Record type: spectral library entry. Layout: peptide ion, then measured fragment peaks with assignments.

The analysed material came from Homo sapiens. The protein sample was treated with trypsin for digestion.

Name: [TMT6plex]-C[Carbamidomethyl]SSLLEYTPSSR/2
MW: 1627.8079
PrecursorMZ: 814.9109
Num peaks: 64
102.055 5 imm(E)
112.087 14 imm(R-NH3)
115.087 9
116.071 4
136.076 41 imm(Y)
157.097 9 internal PS-CO
158.092 19 y1-NH3+
173.150 7
175.119 57 y1+
175.156 4
185.092 13 internal PS
186.153 8
188.160 15
202.118 9
230.170 89 cleaved tag
243.134 8 internal LE
245.123 15 y2-NH3+
254.112 8 internal PSS-H2O
262.151 12 y2+
272.124 4 internal PSS
289.152 9
332.156 7 y3-NH3+
362.206 39 a1+
386.204 12
390.201 48 b1+
411.199 4
429.210 54 y4-NH3+
446.235 38 y4+
449.236 12 a2+
477.233 18 b2+
503.260 5
530.258 8 y5-NH3+
536.271 12 a3+
546.255 10 b3-H2O+
547.286 11 y5+
564.264 54 b3+
649.354 23 a4+
659.342 10 b4-H2O+
666.323 8
677.350 70 b4+
710.346 45 y6+
762.444 7 a5+
790.433 61 b5+
792.895 12
805.904 16 p-H2O++
839.391 20 y7+
891.482 16 a6+
919.301 4
919.476 100 b6+
952.472 21 y8+
1054.539 9 a7+
1065.557 17 y9+
1082.541 35 b7+
1139.574 11
1152.597 19 y10+
1165.582 7 b8-H2O+
1183.591 17 b8+
1195.616 6
1239.622 31 y11+
1399.649 18
1426.681 9
1430.672 4
1453.674 9
1470.686 38
Conf.: firm

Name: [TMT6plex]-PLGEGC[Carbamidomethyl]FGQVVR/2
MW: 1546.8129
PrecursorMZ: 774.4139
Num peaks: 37
120.081 34 imm(F)
121.215 5
137.041 4
173.149 7
175.119 65 y1+
175.555 4
186.088 5 internal GQ
186.152 9
188.160 8
215.005 5
230.170 100 cleaved tag
246.125 5
274.187 5 y2+
281.156 5
338.470 5
375.447 5
412.312 11 a2+
433.348 5
440.305 20 b2+
497.325 8 b3+
526.052 6
626.369 10 b4+
683.392 7 b5+
813.767 6
815.411 6
843.416 31 b6+
922.457 29 y8+
1047.519 7 b8+
1064.547 6
1108.516 23 y10+
1175.583 19 b9+
1221.587 7 y11+
1318.650 42
1373.682 9 b11+
1375.659 9
1389.696 22
1392.699 35
Conf.: firm

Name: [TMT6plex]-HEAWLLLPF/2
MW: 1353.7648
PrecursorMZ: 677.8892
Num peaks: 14
104.828 15
156.869 14
159.092 19 imm(W)
202.580 14
205.869 18
252.685 15
263.139 100 y2+
365.382 16
564.505 16
567.306 38 b3+
681.473 17
753.388 93 b4+
866.480 28 b5+
913.279 19
Conf.: firm

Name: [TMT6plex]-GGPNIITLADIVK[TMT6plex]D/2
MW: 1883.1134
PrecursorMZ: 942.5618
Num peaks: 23
118.246 15
147.278 15
147.290 17
221.094 15
230.170 100 cleaved tag
331.734 15
344.212 23 b2+
389.036 16
459.717 17
491.304 32 y2+
555.303 33 b4+
590.372 19 y3+
640.399 64 a5+
668.396 63 b5+
703.455 29 y4+
704.427 18
781.480 19 b6+
846.873 19
882.523 22 b7+
986.402 20
1103.657 26 y8+
1181.668 33 b10+
1216.732 21 y9+
Conf.: firm